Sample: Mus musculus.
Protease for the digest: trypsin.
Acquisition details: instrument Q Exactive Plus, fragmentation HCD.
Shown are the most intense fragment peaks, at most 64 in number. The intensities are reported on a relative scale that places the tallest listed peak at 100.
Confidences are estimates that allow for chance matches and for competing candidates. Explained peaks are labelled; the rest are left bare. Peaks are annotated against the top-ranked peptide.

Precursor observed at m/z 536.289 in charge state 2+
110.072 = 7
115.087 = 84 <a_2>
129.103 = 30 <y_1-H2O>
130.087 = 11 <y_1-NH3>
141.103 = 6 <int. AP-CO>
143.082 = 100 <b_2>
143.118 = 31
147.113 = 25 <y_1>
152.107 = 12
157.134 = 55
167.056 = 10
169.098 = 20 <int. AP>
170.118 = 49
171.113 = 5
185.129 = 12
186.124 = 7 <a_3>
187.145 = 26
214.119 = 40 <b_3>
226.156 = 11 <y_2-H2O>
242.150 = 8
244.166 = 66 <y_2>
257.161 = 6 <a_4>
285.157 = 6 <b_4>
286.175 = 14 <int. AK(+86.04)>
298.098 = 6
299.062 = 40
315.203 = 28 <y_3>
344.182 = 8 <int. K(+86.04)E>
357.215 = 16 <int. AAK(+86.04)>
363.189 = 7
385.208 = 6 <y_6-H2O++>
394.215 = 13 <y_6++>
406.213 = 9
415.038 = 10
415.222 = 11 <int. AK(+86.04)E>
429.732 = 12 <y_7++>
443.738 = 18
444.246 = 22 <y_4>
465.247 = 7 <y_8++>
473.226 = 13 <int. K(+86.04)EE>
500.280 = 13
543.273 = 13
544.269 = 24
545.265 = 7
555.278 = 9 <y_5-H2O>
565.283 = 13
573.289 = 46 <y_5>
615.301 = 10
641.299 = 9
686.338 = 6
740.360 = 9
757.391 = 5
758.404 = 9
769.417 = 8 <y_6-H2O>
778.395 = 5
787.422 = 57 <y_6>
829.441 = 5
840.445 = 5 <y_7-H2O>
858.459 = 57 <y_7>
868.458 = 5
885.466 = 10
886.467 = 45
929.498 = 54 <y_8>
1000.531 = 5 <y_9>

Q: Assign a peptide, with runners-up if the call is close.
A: AAAAK(+86.04)EEAPK 90%

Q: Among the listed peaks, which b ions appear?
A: b2, b3 and b4.

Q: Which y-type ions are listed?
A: y1, y2, y3, y4, y5, y6, y7, y8 and y9.

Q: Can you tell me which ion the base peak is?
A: It is b_2 at m/z 143.082: the first 2 residues (AA), charge 1+.